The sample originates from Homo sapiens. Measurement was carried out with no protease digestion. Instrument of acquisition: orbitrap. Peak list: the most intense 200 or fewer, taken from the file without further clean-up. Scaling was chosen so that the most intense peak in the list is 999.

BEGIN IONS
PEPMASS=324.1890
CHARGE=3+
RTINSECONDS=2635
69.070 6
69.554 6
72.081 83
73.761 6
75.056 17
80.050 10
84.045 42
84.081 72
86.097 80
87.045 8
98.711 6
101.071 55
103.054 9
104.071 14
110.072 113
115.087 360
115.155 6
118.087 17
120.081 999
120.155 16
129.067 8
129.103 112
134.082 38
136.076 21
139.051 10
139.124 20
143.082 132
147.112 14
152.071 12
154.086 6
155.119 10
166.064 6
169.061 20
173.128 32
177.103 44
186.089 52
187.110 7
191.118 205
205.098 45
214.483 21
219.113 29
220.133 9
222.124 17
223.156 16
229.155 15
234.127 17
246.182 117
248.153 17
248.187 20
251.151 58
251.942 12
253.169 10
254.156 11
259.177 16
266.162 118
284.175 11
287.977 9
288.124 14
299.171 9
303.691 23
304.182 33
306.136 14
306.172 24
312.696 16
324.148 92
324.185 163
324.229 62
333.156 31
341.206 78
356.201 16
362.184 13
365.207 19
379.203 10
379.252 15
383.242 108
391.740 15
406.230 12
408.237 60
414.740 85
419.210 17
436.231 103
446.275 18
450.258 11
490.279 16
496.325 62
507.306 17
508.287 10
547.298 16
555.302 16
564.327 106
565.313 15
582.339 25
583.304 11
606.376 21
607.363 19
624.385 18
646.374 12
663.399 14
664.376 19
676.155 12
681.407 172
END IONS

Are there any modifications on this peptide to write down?
No reportable modification.

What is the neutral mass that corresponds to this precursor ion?
969.545 Da, found by subtracting 1.00728 from the m/z and multiplying the difference by 3.

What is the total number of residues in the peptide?
The peptide is 9 residues long.

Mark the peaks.
mz,ion
72.081,imm(V)
84.045,imm(Q-NH3)
84.081,imm(K-NH3)
86.097,imm(L/I)
101.071,imm(Q)
110.072,imm(H)
115.087,a_2
118.087,y_1
120.081,imm(F)
143.082,b_2
177.103,int. FG-CO
186.089,int. GQ
191.118,int. AF-CO
205.098,int. FG
219.113,int. AF
223.156,int. LH-CO
229.155,y_2-NH3
246.182,y_2
251.151,int. LH
266.162,int. HK
299.171,int. GQL
304.182,y_5-NH3++
312.696,y_5++
324.185,parent+++
333.156,int. FGQ
341.206,y_6++
383.242,y_3
406.230,y_7-NH3++
414.740,y_7++
436.231,int. GQLH
450.258,y_8++
496.325,y_4
507.306,int. QLHK
607.363,y_5-NH3
624.385,y_5
664.376,y_6-NH3
681.407,y_6

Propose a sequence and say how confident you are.
AAFGQLHKV 99%

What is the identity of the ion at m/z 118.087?
m/z 118.087 is labelled y_1, which refers to the last residue (V), charge 1+.